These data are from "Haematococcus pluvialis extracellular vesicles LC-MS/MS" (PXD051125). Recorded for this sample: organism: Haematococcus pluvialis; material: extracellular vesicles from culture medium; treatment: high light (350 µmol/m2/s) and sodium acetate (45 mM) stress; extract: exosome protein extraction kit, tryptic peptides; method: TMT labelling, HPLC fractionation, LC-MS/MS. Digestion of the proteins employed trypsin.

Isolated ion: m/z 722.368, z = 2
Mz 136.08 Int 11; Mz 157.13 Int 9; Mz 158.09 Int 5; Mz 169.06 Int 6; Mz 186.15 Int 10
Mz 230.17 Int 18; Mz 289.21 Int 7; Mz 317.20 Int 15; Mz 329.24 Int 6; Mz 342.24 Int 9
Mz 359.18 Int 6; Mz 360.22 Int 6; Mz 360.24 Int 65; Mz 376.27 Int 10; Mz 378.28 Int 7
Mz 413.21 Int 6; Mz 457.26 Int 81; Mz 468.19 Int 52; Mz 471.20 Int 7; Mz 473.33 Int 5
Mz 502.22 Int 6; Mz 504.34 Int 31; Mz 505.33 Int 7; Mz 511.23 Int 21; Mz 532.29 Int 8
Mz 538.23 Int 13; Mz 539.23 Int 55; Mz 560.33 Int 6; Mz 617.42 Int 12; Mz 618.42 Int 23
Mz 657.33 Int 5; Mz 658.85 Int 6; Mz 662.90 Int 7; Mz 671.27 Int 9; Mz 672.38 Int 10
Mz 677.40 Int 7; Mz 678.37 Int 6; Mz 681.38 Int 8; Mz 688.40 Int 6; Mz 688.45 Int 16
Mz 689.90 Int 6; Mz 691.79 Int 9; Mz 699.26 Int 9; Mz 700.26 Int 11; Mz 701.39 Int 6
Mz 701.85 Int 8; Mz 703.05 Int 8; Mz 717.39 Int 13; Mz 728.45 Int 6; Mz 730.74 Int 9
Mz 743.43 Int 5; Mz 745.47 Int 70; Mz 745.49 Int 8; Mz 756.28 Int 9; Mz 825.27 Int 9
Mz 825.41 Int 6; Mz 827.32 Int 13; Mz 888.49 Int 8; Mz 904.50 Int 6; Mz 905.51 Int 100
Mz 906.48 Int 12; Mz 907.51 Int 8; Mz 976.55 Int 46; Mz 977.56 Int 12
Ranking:
1) (+229.16)-SC(+47.98)AC(+57.02)GALQK(+229.16) [0.90]
PTMs: a TMT 6/10/11-plex tag on the N-terminus, trioxidation on C2, carbamidomethylation on C4 and a TMT 6/10/11-plex tag on K9 | Elemental formula: C52[13C]8H104N14[15N]2O20S2 | Share of listed intensity explained: 51% | Residues the ladder does not order: none
What each peak is:
Mz 136.08 Int 11 ?; Mz 157.13 Int 9 ?; Mz 158.09 Int 5 ?; Mz 169.06 Int 6 ?; Mz 186.15 Int 10 ?
Mz 230.17 Int 18 intact tag; Mz 289.21 Int 7 a1; Mz 317.20 Int 15 b1; Mz 329.24 Int 6 ?; Mz 342.24 Int 9 ?
Mz 359.18 Int 6 ?; Mz 360.22 Int 6 ?; Mz 360.24 Int 65 ?; Mz 376.27 Int 10 y1; Mz 378.28 Int 7 ?
Mz 413.21 Int 6 ?; Mz 457.26 Int 81 ?; Mz 468.19 Int 52 b2; Mz 471.20 Int 7 ?; Mz 473.33 Int 5 ?
Mz 502.22 Int 6 ?; Mz 504.34 Int 31 y2; Mz 505.33 Int 7 ?; Mz 511.23 Int 21 a3; Mz 532.29 Int 8 ?
Mz 538.23 Int 13 ?; Mz 539.23 Int 55 b3; Mz 560.33 Int 6 ?; Mz 617.42 Int 12 y3; Mz 618.42 Int 23 ?
Mz 657.33 Int 5 ?; Mz 658.85 Int 6 ?; Mz 662.90 Int 7 ?; Mz 671.27 Int 9 a4; Mz 672.38 Int 10 ?
Mz 677.40 Int 7 ?; Mz 678.37 Int 6 ?; Mz 681.38 Int 8 ?; Mz 688.40 Int 6 ?; Mz 688.45 Int 16 y4
Mz 689.90 Int 6 ?; Mz 691.79 Int 9 ?; Mz 699.26 Int 9 b4; Mz 700.26 Int 11 ?; Mz 701.39 Int 6 ?
Mz 701.85 Int 8 ?; Mz 703.05 Int 8 ?; Mz 717.39 Int 13 ?; Mz 728.45 Int 6 y5-17; Mz 730.74 Int 9 ?
Mz 743.43 Int 5 ?; Mz 745.47 Int 70 y5; Mz 745.49 Int 8 ?; Mz 756.28 Int 9 b5; Mz 825.27 Int 9 ?
Mz 825.41 Int 6 ?; Mz 827.32 Int 13 b6; Mz 888.49 Int 8 y6-17; Mz 904.50 Int 6 ?; Mz 905.51 Int 100 y6
Mz 906.48 Int 12 ?; Mz 907.51 Int 8 ?; Mz 976.55 Int 46 y7; Mz 977.56 Int 12 ?